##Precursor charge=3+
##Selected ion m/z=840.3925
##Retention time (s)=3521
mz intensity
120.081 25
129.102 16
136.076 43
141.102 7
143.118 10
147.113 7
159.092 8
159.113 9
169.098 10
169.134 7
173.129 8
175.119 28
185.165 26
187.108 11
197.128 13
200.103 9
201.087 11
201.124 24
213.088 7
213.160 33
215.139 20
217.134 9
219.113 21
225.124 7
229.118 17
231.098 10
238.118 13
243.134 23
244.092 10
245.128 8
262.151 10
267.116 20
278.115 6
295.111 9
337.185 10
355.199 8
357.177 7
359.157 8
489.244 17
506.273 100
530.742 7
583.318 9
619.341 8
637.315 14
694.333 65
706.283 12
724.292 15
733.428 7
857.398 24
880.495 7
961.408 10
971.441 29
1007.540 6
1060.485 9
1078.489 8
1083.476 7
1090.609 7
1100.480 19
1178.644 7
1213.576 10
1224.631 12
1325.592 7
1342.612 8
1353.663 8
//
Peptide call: YMTEQAPASVVELENYGMPFSR (prob. 99%)
Monoisotopic mass: 2518.1508 Da; Precursor error: +1.9 ppm; Bonds covered: 13 of 21; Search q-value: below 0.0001; Protein match: Succinate dehydrogenase [ubiquinone] flavoprotein subunit, mitochondrial (Sdha, Q8K2B3); Position in protein: 141-162; Residues whose order the peaks leave open: Y1-M2, T3-A6, P7-V10, P19-F20
Assigned peaks: {"175.119": "y1", "262.151": "y2", "506.273": "y4", "637.315": "y5", "694.333": "y6", "857.398": "y7", "971.441": "y8", "1100.480": "y9", "1213.576": "y10", "1342.612": "y11", "295.111": "b2", "724.292": "b6", "1078.489": "b10", "489.244": "y4-NH3", "1325.592": "y11-NH3", "706.283": "b6-H2O", "961.408": "b9-H2O", "1060.485": "b10-H2O", "267.116": "a2", "141.102": "int(AP-CO)", "159.113": "int(SV-CO)", "169.098": "int(AP)", "187.108": "int(SV)", "200.103": "int(QA)", "201.124": "int(VE-CO)", "213.088": "int(TE-H2O)", "215.139": "int(EL-CO)", "217.134": "int(PF-CO)", "225.124": "int(EL-H2O)", "229.118": "int(VE)", "231.098": "int(TE)", "243.134": "int(EL)", "244.092": "int(EN)", "245.128": "int(PF)", "278.115": "int(NY)", "355.199": "int(PASV)", "357.177": "int(LEN)", "359.157": "int(TEQ)", "120.081": "Imm-F", "136.076": "Imm-Y"}

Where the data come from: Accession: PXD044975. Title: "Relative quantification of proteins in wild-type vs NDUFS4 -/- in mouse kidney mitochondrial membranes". Taxon: Mus musculus. Recorded for this sample: material: kidney mitochondrial membranes; genotype: wild type; health: healthy; time: age 4-5 weeks. Digested with trypsin. Spectra from Q Exactive HF, fragmentation method HCD.